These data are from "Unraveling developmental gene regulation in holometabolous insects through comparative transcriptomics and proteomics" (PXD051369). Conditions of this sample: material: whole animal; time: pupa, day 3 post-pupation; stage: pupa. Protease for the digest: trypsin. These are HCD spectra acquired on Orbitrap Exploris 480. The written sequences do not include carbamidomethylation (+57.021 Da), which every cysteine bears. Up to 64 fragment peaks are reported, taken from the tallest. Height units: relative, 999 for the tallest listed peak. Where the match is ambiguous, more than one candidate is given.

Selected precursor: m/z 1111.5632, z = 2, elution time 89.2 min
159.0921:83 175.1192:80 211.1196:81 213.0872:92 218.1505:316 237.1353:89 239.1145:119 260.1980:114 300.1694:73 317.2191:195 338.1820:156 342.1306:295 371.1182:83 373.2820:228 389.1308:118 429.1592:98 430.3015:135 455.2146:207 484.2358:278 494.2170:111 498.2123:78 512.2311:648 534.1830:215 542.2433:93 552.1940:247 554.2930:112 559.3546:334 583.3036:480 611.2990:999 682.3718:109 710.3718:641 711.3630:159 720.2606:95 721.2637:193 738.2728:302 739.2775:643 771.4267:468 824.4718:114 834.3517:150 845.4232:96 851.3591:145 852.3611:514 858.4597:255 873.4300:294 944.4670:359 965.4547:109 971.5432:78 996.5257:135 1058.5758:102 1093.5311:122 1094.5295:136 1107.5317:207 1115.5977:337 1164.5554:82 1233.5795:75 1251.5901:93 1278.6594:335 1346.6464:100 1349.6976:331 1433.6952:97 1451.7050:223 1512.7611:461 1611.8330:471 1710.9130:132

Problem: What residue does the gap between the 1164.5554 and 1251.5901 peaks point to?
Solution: Subtraction gives 87.0347, which matches the residue mass of serine (S) (87.0320).

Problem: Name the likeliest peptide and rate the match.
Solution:
1) LCTHVVYAYGSLSPDELVAK (0.99)

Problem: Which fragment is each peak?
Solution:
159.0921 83 n/a
175.1192 80 n/a
211.1196 81 TH-CO internal
213.0872 92 PD internal
218.1505 316 y2
237.1353 89 HV internal
239.1145 119 TH internal
260.1980 114 n/a
300.1694 73 n/a
317.2191 195 y3
338.1820 156 THV internal
342.1306 295 PDE internal
371.1182 83 n/a
373.2820 228 n/a
389.1308 118 n/a
429.1592 98 n/a
430.3015 135 y4
455.2146 207 PDEL internal
484.2358 278 a4
494.2170 111 b4-H2O
498.2123 78 CTHV internal
512.2311 648 b4
534.1830 215 n/a
542.2433 93 n/a
552.1940 247 n/a
554.2930 112 n/a
559.3546 334 n/a
583.3036 480 a5
611.2990 999 b5
682.3718 109 a6
710.3718 641 b6
711.3630 159 n/a
720.2606 95 n/a
721.2637 193 n/a
738.2728 302 n/a
739.2775 643 n/a
771.4267 468 y7
824.4718 114 n/a
834.3517 150 n/a
845.4232 96 n/a
851.3591 145 n/a
852.3611 514 n/a
858.4597 255 y8
873.4300 294 b7
944.4670 359 b8
965.4547 109 n/a
971.5432 78 y9
996.5257 135 n/a
1058.5758 102 y10
1093.5311 122 n/a
1094.5295 136 n/a
1107.5317 207 b9
1115.5977 337 y11
1164.5554 82 b10
1233.5795 75 b11-H2O
1251.5901 93 b11
1278.6594 335 y12
1346.6464 100 n/a
1349.6976 331 y13
1433.6952 97 b13-H2O
1451.7050 223 b13
1512.7611 461 y14
1611.8330 471 y15
1710.9130 132 y16

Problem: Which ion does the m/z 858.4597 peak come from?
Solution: Ion: y8. m/z: 858.4597. Corresponds to the last 8 residues (SPDELVAK), charge 1+.

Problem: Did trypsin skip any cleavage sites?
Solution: No missed sites.